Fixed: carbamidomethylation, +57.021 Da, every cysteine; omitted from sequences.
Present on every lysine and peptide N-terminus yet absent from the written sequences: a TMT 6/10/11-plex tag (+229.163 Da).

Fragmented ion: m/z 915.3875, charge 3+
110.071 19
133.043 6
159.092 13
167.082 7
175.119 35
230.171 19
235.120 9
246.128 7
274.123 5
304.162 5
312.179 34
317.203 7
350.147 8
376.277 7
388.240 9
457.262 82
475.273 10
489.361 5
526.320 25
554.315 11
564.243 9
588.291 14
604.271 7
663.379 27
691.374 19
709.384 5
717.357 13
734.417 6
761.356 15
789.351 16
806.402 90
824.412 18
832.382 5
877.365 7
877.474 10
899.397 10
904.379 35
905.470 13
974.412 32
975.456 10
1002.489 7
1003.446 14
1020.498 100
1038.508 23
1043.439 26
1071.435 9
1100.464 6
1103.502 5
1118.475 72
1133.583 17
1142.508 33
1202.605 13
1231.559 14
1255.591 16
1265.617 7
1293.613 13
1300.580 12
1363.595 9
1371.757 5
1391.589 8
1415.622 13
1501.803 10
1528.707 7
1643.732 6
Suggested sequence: SAS[Phospho]PHDVDLCLVS[Phospho]PCEFEHR 99%
Modifications: phosphorylation on S3 and phosphorylation on S13 | Calculated monoisotopic mass: 2743.1376 Da | Matched intensity: 77% | Bond coverage: 13 of 19 | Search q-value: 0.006 | Protein's organism: Homo sapiens
Marked peaks: 1020.50 is b8-H3PO4; 806.40 is b6-H3PO4; 457.26 is b3-H3PO4; 1118.48 is b8; 904.38 is b6; 175.12 is y1; 312.18 is y2; 1142.51 is y9-H3PO4; 974.41 is y7; 1043.44 is y8-H3PO4; 691.37 is b5-H3PO4; 110.07 is H immonium; 230.17 is cleaved tag; 1133.58 is b9-H3PO4; 789.35 is b5; 1255.59 is y10-H3PO4; 761.36 is a5; 1231.56 is b9; 1003.45 is b7; 588.29 is y4; 1415.62 is y11-H3PO4; 905.47 is b7-H3PO4; 1293.61 is b10-H3PO4; 554.32 is b4-H3PO4; 975.46 is a7; 388.24 is b2; 235.12 is int. PH; 564.24 is int. PHDVD; 1363.60 is a10; 350.15 is int. PHD; 1391.59 is b10; 877.37 is y6; 317.20 is b1; 1528.71 is y12-H3PO4; 246.13 is int. LC-CO; 1643.73 is y13-H3PO4; 133.04 is C(cam) immonium; 1100.46 is b8-H2O; 274.12 is int. LC

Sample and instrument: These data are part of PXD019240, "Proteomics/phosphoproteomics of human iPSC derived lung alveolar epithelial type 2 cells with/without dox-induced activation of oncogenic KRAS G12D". Taxonomy: Homo sapiens. Conditions of this sample: strain: iPSC line with NKX2-1 GFP and SFTPC tdTomato reporters; material: iPSC-derived alveolar epithelial type 2 cells; genotype: doxycycline-inducible KRAS G12D in AAVS1; extract: phosphopeptide enrichment; tmt mix: doxycycline vs vehicle. Cleaved with trypsin. Instrument of acquisition: Q Exactive HF-X. Note that fragments of known charge are reported as if singly charged.